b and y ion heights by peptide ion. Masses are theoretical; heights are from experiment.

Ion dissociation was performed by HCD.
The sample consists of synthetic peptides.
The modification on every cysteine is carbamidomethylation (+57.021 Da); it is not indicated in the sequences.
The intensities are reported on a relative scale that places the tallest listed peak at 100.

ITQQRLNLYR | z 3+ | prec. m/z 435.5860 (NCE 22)
peak 215.139 / 15 b2
peak 314.182 / 1 b5^2
peak 338.182 / 1 y2
peak 417.751 / 3 y6^2
peak 451.266 / 1 y3
peak 481.780 / 16 y7^2
peak 545.809 / 87 y8^2
peak 565.309 / 2 y4
peak 596.333 / 100 y9^2

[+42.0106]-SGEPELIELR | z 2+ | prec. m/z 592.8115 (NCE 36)
peak 175.119 / 11 y1
peak 187.071 / 39 b2
peak 288.203 / 18 y2
peak 316.114 / 4 b3
peak 413.167 / 1 b4
peak 417.246 / 15 y3
peak 435.258 / 32 y7^2
peak 530.330 / 18 y4
peak 542.209 / 1 b5
peak 643.414 / 35 y5
peak 772.456 / 19 y6
peak 869.509 / 100 y7
peak 1055.573 / 1 y9

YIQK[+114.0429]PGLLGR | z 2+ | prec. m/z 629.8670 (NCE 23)
peak 232.140 / 9 y2
peak 277.155 / 12 b2
peak 405.213 / 16 b3
peak 427.764 / 6 y7^2
peak 491.793 / 51 y8^2
peak 548.335 / 9 y9^2
peak 612.383 / 100 y6
peak 647.351 / 42 b4
peak 854.521 / 26 y7
peak 914.509 / 4 b7
peak 982.579 / 24 y8
peak 1027.594 / 5 b8